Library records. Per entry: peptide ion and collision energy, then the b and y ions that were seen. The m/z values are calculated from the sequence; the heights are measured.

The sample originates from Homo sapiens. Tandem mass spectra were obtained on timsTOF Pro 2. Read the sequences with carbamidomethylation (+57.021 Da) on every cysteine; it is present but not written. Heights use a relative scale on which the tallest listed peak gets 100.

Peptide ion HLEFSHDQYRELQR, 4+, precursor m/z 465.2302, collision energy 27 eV
<pre>
    866.38 / 29 "b7"
    804.38 / 50 "y12^2+"
    778.37 / 42 "b12^2+"
    739.86 / 37 "y11^2+"
    721.83 / 57 "b11^2+"
    701.41 / 27 "y5"
    666.33 / 100 "y10^2+"
    622.81 / 49 "y9^2+"
    614.29 / 19 "b5"
    554.28 / 49 "y8^2+"
    545.30 / 30 "y4"
    527.26 / 5 "b4"
    496.77 / 55 "y7^2+"
    433.69 / 43 "b7^2+"
    432.74 / 44 "y6^2+"
    416.26 / 36 "y3"
    380.19 / 47 "b3"
    303.18 / 42 "y2"
    251.15 / 75 "b2"
</pre>

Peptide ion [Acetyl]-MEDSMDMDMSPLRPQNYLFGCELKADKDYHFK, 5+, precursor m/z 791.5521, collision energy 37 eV
<pre>
    1264.67 / 6 "y10"
    1187.07 / 26 "y19^2+"
    1151.58 / 8 "y9"
    1074.51 / 6 "y17^2+"
    1023.49 / 38 "y8"
    1017.49 / 48 "y16^2+"
    952.45 / 56 "y7"
    935.96 / 100 "y15^2+"
    879.42 / 52 "y14^2+"
    837.43 / 63 "y6"
    805.89 / 68 "y13^2+"
    751.23 / 32 "b6"
    709.33 / 32 "y5"
    636.20 / 7 "b5"
    594.30 / 37 "y4"
    431.24 / 43 "y3"
    418.13 / 46 "b3"
</pre>

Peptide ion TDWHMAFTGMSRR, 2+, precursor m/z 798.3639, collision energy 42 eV
<pre>
    1056.51 / 19 "y9"
    925.47 / 36 "y8"
    854.43 / 37 "y7"
    742.30 / 45 "b6"
    707.36 / 51 "y6"
    671.26 / 8 "b5"
    540.22 / 100 "b4"
</pre>

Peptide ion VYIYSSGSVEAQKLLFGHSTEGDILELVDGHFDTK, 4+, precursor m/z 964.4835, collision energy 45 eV
<pre>
    1658.82 / 9 "y31^2+"
    1273.64 / 12 "y11"
    1235.10 / 79 "b23^2+"
    1160.56 / 42 "y10"
    1109.03 / 75 "y20^2+"
    1031.52 / 38 "y9"
    1006.98 / 78 "y18^2+"
    956.47 / 38 "b9"
    857.40 / 18 "b8"
    819.36 / 48 "y7"
    779.89 / 49 "y14^2+"
    510.26 / 71 "y4"
    376.22 / 100 "b3"
    263.14 / 62 "b2"
    248.16 / 87 "y2"
</pre>

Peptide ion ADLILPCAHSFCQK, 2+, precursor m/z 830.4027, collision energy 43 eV
<pre>
    1247.57 / 44 "y10"
    1225.60 / 47 "b11"
    1134.48 / 48 "y9"
    1037.43 / 55 "y8"
    991.50 / 50 "b9"
    806.36 / 33 "y6"
    669.30 / 15 "y5"
    582.27 / 53 "y4"
    526.32 / 88 "b5"
    413.24 / 45 "b4"
    300.16 / 100 "b3"
</pre>

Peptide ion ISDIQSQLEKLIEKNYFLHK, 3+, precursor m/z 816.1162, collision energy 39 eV
<pre>
    1191.65 / 65 "y9"
    1167.13 / 48 "y19^2+"
    1150.62 / 77 "b19^2+"
    1123.61 / 98 "y18^2+"
    945.53 / 75 "y15^2+"
    821.43 / 79 "y6"
    772.38 / 75 "b7"
    684.89 / 75 "b12^2+"
    429.23 / 100 "b4"
    316.15 / 75 "b3"
</pre>

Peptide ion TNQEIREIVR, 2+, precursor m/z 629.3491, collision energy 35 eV
<pre>
    1083.58 / 86 "b9"
    984.51 / 58 "b8"
    871.43 / 93 "b7"
    672.42 / 89 "y5"
    516.31 / 86 "y4"
    473.20 / 100 "b4"
    387.27 / 96 "y3"
</pre>

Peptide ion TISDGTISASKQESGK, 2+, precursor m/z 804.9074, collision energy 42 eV
<pre>
    1394.68 / 54 "y14"
    1135.60 / 33 "y11"
    1034.55 / 37 "y10"
    921.46 / 47 "y9"
    834.43 / 20 "y8"
    775.38 / 100 "b8"
    763.39 / 28 "y7"
    688.35 / 49 "b7"
    548.27 / 62 "y5"
    474.22 / 34 "b5"
    420.21 / 41 "y4"
    417.20 / 47 "b4"
    302.17 / 45 "b3"
    291.17 / 39 "y3"
</pre>

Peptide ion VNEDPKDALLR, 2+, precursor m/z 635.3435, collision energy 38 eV
<pre>
    1170.61 / 25 "y10"
    1056.57 / 4 "y9"
    927.53 / 23 "y8"
    812.50 / 100 "y7"
    798.36 / 26 "b7"
    715.45 / 25 "y6"
    587.35 / 42 "y5"
    472.32 / 100 "y4"
    458.19 / 35 "b4"
    343.16 / 32 "b3"
    214.12 / 35 "b2"
</pre>